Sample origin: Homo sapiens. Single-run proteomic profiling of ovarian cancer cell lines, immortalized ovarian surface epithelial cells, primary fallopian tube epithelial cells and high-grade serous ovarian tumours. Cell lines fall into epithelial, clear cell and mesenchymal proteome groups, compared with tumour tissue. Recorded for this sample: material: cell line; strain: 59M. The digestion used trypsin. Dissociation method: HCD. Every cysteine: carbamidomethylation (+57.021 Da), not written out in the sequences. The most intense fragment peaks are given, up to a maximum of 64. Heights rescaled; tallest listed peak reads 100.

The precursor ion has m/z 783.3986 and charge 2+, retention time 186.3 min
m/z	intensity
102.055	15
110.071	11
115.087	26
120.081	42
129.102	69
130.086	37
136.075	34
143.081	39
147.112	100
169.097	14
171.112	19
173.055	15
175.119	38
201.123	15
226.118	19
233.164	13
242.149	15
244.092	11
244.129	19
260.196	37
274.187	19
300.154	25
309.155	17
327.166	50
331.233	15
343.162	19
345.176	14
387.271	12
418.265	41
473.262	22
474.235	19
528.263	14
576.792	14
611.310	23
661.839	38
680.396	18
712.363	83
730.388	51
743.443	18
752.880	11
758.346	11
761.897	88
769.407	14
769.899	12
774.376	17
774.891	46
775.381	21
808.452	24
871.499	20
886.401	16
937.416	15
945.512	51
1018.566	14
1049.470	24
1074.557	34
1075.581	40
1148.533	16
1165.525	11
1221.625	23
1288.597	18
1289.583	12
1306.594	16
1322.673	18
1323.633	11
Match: (+43.01)-VTTFEHQYVSAIK [very high]
Modifications: carbamylation on the N-terminus | Chemical formula: C71H108N18O22 | Error: -3.8 ppm | Explained intensity: 64% | Source protein: Guanine nucleotide-binding protein subunit alpha-11 (GNA11, P29992) | Residues: 121-133 | Organism: Homo sapiens | Precursor neutral mass: 1564.783 Da | Residues the ladder does not order: none
Fragment annotation:
102.055 → E immonium
110.071 → H immonium
115.087 → a(1)
120.081 → F immonium
129.102 → y(1)-H2O
130.086 → y(1)-NH3
136.075 → Y immonium
143.081 → b(1)
147.112 → y(1)
226.118 → b(2)-H2O
244.129 → b(2)
260.196 → y(2)
327.166 → b(3)-H2O
331.233 → y(3)
345.176 → b(3)
418.265 → y(4)
473.262 → y(8)^2+
474.235 → b(4)-H2O
611.310 → y(10)^2+
661.839 → y(11)^2+
680.396 → y(6)
712.363 → y(12)^2+
758.346 → b(6)
774.891 → parent-NH3^2+
808.452 → y(7)
886.401 → b(7)
945.512 → y(8)
1049.470 → b(8)
1074.557 → y(9)
1148.533 → b(9)
1221.625 → y(10)
1288.597 → b(11)-H2O
1289.583 → b(11)-NH3
1306.594 → b(11)
1322.673 → y(11)